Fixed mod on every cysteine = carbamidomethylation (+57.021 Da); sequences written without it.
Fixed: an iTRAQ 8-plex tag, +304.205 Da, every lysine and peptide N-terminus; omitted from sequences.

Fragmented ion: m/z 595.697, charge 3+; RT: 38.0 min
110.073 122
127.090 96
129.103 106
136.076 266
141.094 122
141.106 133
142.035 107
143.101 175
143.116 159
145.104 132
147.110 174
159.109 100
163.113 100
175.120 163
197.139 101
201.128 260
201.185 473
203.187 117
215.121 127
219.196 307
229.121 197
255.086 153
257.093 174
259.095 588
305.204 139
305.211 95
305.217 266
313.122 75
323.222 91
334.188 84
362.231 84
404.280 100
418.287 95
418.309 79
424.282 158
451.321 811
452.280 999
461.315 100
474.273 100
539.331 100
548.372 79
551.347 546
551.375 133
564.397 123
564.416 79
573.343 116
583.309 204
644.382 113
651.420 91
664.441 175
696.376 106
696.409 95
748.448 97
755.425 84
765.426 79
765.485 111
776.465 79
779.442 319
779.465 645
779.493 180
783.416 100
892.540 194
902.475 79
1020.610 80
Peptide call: FVIDIQNSLK
Match confidence: 0.99
PTMs: only the fixed ones; Elemental formula: C68[13C]14H137N19[15N]2O22; Theoretical neutral mass: 1784.0657 Da; Share of listed intensity explained: 36%; Bonds covered: 8 of 9; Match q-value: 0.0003; Protein match: Enoyl reductase (ER) domain-containing protein (Ahy_B03g063325, A0A444ZWU7); Protein positions: 419-428; Species: Arachis hypogaea; Residues the ladder does not order: N7-S8
Explained peaks:
305.217,intact tag
424.282,a1
451.321,y1
452.280,b1
551.347,b2
564.397,y2
664.441,b3
748.448,y4-17
765.485,y4
779.465,b4
892.540,b5
1020.610,b6

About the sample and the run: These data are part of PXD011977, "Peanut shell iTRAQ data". The sample is from Arachis hypogaea. The proteins had been digested by trypsin. Acquisition was done on TripleTOF 5600.